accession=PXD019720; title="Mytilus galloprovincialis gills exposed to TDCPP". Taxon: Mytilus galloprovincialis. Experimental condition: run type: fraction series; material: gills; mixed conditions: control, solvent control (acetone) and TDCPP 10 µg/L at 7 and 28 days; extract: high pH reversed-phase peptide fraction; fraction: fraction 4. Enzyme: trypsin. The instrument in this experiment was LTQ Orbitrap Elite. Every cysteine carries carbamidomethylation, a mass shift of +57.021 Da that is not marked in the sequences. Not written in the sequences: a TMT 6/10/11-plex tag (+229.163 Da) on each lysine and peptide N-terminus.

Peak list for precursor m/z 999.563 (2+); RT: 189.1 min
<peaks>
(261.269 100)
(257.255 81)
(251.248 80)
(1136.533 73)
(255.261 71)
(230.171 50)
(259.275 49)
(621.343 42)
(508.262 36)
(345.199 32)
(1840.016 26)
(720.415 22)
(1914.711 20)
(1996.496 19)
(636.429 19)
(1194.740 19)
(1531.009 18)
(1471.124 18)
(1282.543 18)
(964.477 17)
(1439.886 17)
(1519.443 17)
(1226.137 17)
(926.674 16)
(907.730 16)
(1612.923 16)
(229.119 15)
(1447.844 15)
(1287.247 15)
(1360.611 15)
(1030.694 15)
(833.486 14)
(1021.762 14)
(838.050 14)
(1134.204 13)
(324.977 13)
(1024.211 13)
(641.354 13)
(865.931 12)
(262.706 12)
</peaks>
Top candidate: DYIVEDGDIILFK - very strong
Modifications: only the fixed ones; Formula: C88[13C]8H150N16[15N]2O27; Calculated monoisotopic mass: 1997.1127 Da; Intensity explained: 27%; Backbone bonds with an ion: 7 of 12; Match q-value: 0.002; Order not fixed by the main ion series: E5-D6, G7-D8, L11-K13
Assigned peaks: tag ion = 230.171, b1+ = 345.199, b2+ = 508.262, b3+ = 621.343, y3+ = 636.429, b4+ = 720.415, b6+ = 964.477, b8+ = 1136.533